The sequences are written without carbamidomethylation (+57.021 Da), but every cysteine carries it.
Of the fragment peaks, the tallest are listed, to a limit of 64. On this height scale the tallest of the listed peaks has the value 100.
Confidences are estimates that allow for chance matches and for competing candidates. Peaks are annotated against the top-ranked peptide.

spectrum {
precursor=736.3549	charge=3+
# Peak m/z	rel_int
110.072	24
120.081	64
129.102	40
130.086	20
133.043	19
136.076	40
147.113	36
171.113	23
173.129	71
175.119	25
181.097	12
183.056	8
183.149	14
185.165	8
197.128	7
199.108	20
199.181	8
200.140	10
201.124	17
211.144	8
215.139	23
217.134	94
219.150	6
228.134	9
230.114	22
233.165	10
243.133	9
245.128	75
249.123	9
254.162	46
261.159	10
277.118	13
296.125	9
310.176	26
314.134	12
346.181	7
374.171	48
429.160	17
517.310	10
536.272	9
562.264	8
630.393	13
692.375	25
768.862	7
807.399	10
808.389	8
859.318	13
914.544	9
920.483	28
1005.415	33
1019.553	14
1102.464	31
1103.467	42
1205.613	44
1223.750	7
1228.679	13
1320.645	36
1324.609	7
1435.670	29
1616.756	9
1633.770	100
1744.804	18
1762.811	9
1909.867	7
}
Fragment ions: 120.081: F immonium, 129.102: y1-H2O, 130.086: y1-NH3, 136.076: Y immonium, 147.113: y1, 171.113: PT-CO internal, 173.129: a2, 181.097: PT-H2O internal, 183.149: LP-CO internal, 199.108: PT internal, 201.124: b2, 211.144: LP internal, 217.134: PF-CO internal, 245.128: PF internal, 249.123: FE-CO internal, 254.162: RP internal, 277.118: FE internal, 296.125: PTD-H2O internal, 310.176: y2, 314.134: PTD internal, 374.171: PFE internal, 429.160: PTDD internal, 536.272: y4, 692.375: y5, 768.862: y13++, 807.399: y6, 808.389: y14-H2O++, 920.483: y7, 1019.553: y8, 1205.613: y10, 1320.645: y11, 1435.670: y12, 1616.756: y14-NH3, 1633.770: y14, 1744.804: y15-H2O, 1762.811: y15, 1909.867: y16
Potential peptides:
1) SLPFEPTDDGEVLDRPEYK [secure]
Modifications: none
Formula: C98H147N23O35
Calculated monoisotopic mass: 2206.0430 Da
Neutral mass: 2206.043 Da
Residues whose order the peaks leave open: S1-L2, G10-E11, P16-E17

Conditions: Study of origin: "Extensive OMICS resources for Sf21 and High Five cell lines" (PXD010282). Organisms in this study: Spodoptera frugiperda and Trichoplusia ni. Sample details: strain: Sf21; material: cells; extract: tryptic peptides, high pH reversed-phase prefractionated; method: MaxQuant Andromeda peak list, HCD FTMS. The enzyme used for digestion was trypsin. Fragment m/z values are singly charged equivalents where a charge could be assigned, and as recorded otherwise.